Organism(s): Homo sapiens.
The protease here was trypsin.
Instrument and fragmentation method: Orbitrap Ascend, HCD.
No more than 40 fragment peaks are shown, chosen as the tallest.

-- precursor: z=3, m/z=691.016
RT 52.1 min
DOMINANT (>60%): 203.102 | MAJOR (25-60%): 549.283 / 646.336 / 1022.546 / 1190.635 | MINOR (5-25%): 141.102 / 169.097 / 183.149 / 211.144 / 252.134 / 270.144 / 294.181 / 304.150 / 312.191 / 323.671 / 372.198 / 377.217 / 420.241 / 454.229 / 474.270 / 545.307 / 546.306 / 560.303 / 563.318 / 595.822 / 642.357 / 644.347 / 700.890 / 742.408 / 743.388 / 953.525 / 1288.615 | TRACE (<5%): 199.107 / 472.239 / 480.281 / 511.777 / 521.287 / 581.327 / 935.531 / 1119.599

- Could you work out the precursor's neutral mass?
  2070.026 Da; that is (m/z − 1.00728) times 3.

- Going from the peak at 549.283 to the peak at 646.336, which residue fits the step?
  Spacing 97.053 -> proline (P), residue mass 97.053.

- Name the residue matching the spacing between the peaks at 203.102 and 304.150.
  With a residue mass of 101.048, threonine (T) matches the gap of 101.048.

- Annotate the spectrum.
  141.102: int(PA-CO)
169.097: int(PA)
183.149: int(PL-CO)
199.107: int(TP)
203.102: y_2
211.144: int(PL)
252.134: int(TPA-H2O)
270.144: int(TPA)
294.181: int(PLT-H2O)
304.150: y_3
312.191: int(PLT)
420.241: b_1
454.229: y_5-H2O
472.239: y_5
480.281: int(PAPLT)
521.287: a_2
549.283: b_2
581.327: int(PLTPAT)
646.336: b_3
743.388: b_4
953.525: b_6
1022.546: b_7-H3PO4
1119.599: b_8-H3PO4
1190.635: b_9-H3PO4
1288.615: b_9

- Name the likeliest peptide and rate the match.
  (tmtpro)-DEPPPLS(ph)PAPLTPATPS (firm)

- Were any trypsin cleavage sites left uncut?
  No missed sites.

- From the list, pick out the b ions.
  b1, b2, b3, b4, b6 and b9.

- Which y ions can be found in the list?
  y2, y3 and y5.

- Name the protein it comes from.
  E3 ubiquitin-protein ligase HUWE1 (HUWE1, Q7Z6Z7), residues 3913 to 3929.